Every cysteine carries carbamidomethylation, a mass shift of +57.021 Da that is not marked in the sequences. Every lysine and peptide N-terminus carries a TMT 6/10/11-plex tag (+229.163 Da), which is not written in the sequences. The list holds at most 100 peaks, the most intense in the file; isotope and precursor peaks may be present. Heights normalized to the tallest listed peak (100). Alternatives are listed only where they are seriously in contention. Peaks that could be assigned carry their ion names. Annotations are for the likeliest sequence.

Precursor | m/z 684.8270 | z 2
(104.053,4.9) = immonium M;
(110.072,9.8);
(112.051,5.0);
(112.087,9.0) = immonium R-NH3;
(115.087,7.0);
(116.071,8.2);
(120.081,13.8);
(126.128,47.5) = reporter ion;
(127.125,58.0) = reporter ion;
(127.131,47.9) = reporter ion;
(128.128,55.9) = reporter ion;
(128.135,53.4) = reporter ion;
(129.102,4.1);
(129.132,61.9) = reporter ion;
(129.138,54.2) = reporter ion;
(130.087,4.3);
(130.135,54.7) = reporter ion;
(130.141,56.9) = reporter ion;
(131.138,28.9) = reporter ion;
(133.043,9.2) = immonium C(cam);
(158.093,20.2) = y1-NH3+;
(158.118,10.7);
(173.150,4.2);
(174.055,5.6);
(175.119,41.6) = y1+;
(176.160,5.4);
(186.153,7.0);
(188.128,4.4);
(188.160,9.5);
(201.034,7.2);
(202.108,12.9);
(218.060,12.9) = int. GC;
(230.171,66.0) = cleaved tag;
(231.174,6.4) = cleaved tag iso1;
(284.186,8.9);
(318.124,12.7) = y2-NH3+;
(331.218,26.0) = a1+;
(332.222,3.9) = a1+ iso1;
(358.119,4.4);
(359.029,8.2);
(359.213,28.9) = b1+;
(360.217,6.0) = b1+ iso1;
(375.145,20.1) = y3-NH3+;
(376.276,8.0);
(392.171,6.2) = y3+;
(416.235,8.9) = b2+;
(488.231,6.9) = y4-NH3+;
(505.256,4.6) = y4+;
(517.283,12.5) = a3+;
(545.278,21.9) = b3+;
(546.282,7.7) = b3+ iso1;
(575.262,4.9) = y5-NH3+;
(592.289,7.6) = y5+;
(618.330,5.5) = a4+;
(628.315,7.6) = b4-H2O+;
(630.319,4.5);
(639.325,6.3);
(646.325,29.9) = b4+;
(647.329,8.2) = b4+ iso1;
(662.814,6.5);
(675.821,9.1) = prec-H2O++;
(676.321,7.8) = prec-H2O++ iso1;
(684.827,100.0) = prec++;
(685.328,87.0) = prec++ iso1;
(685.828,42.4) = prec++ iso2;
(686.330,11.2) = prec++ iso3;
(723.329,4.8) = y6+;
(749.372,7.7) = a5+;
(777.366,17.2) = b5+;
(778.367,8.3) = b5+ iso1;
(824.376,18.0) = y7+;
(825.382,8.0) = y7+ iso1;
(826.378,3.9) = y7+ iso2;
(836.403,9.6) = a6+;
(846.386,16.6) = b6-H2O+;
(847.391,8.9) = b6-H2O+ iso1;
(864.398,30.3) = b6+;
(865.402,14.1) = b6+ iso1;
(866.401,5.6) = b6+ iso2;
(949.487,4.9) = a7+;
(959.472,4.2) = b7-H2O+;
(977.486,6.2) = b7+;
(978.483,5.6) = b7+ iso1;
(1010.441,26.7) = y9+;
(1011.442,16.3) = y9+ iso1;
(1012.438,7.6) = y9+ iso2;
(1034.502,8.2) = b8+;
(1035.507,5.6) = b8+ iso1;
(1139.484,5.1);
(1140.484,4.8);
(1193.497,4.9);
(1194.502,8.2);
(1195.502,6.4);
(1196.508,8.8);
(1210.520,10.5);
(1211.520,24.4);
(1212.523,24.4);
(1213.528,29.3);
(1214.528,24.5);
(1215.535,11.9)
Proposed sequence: EGETMSLGCR
ID confidence: secure
Lower-ranked matches: none found
Chemical formula: C51[13C]4H94N15[15N]O20S2; Precursor error: +1.3 ppm; Cleavages seen: 9 of 9; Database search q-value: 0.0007; Protein: Myomesin-1 (Myom1, Q62234); Location: 398-407; Species: Mus musculus; Order not shown by the fragments: none

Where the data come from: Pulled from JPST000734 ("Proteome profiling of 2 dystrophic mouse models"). Source organism: Mus musculus. Conditions of this sample: strain: C57BL/6 background; material: tibialis anterior muscle; health: mixed: healthy and Duchenne muscular dystrophy models; multiplexed genotypes: wild type, mdx, mdx52 (3 mice each); fraction: IEF fraction 43. The digesting enzyme was trypsin. Instrument: Q Exactive; fragmentation: HCD.